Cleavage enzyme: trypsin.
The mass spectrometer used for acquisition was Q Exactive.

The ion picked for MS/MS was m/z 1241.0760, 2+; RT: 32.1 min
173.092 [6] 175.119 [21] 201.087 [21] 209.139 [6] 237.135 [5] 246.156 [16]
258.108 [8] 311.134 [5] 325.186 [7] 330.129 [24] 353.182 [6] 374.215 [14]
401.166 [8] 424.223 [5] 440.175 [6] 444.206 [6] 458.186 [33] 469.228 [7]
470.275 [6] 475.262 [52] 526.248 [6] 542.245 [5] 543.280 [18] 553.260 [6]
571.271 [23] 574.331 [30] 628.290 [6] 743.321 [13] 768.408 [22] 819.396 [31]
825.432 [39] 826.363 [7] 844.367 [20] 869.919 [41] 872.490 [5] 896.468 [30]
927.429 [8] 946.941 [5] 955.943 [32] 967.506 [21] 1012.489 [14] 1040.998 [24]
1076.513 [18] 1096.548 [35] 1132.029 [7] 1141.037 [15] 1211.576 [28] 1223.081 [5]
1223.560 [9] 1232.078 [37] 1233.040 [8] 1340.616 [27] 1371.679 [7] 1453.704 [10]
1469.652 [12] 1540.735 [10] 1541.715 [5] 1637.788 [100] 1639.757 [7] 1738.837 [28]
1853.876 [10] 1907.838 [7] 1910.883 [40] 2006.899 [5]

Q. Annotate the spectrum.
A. 173.092 a(2), 175.119 y(1), 201.087 b(2), 246.156 y(2), 258.108 EAG internal, 330.129 b(3), 374.215 y(3), 401.166 b(4), 440.175 b(5)-H2O, 458.186 b(5), 475.262 y(4), 542.245 PSLED internal, 543.280 a(6), 553.260 b(6)-H2O, 571.271 b(6), 574.331 y(5), 628.290 b(7), 743.321 b(8), 768.408 y(6), 819.396 y(15)(2+), 825.432 y(7), 826.363 b(9)-H2O, 844.367 b(9), 869.919 y(16)(2+), 896.468 y(8), 927.429 y(17)(2+), 946.941 y(18)-H2O(2+), 955.943 y(18)(2+), 967.506 y(9), 1012.489 y(19)(2+), 1040.998 y(20)(2+), 1076.513 y(21)(2+), 1096.548 y(10), 1132.029 y(22)-H2O(2+), 1141.037 y(22)(2+), 1211.576 y(11), 1232.078 precursor-H2O(2+), 1340.616 y(12), 1453.704 y(13), 1540.735 y(14), 1637.788 y(15), 1738.837 y(16), 1853.876 y(17), 1907.838 b(19), 1910.883 y(18), 2006.899 b(20)

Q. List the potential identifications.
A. AEEAGIGDTPSLEDEAAGH[Carbamidomethyl]VTQAR
ID confidence: probable

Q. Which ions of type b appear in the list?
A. b2, b3, b4, b5, b6, b7, b8, b9, b19 and b20.

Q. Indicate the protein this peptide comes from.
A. Isoform Fetal-tau of Microtubule-associated protein tau (MAPT, P10636-2), residues 45 to 68 (other genes whose proteins hold it: 2).

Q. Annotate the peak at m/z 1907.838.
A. The peak at m/z 1907.838 is the ion b(19), which here means the first 19 residues (AEEAGIGDTPSLEDEAAGH), charge 1+.

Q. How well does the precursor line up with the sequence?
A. The theoretical m/z is 1241.0780, which gives an error of -1.6 ppm.